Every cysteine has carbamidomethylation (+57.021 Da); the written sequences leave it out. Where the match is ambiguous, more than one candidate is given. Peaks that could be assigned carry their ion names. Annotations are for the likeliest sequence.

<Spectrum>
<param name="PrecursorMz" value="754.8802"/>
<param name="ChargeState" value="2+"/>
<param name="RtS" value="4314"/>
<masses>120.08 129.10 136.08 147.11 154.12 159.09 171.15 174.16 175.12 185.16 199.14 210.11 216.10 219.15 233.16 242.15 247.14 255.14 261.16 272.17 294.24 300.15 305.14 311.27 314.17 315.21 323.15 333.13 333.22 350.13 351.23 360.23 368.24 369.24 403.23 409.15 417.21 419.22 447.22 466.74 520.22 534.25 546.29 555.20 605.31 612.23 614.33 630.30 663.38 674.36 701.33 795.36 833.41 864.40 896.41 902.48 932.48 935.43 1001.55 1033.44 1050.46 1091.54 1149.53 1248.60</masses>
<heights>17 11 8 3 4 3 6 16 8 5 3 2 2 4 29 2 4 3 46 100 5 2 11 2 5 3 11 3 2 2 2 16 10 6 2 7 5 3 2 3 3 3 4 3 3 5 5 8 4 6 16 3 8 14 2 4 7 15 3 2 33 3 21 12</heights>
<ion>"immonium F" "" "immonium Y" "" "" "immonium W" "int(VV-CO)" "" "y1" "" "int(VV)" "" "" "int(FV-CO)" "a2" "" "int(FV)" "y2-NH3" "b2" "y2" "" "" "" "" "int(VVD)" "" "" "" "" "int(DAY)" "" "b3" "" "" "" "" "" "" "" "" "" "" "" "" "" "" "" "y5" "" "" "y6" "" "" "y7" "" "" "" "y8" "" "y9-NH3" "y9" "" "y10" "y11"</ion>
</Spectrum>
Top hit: LFVVDAYAGWDPR - firm, 99%
Formula: C72H101N17O19
Error: -0.1 ppm
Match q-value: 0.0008
Protein match: Phosphoenolpyruvate carboxykinase (ATP) (PCK1, A0A1D8PRM7)
Organism: Candida albicans
Order not fixed by the main ion series: L1-F2, G9-D11

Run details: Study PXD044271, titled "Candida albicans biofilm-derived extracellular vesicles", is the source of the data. The sample was obtained from Candida albicans. Biofilm EVs (20 µg protein) lysed in SDS with sonication, TCA precipitated, SP3 bead cleanup, DTT/IAA, Trypsin/Lys-C digestion; nanoLC (PepMap C18) coupled to Q Exactive, data-dependent MS/MS, Mascot search against Swiss-Prot Fungi. Recorded for this sample: strain: SC5314; material: biofilm-derived extracellular vesicles; medium: RPMI 1640 with HEPES; time: 48 h biofilm growth. The sample was digested using trypsin. Note that the instrument was Q Exactive HF.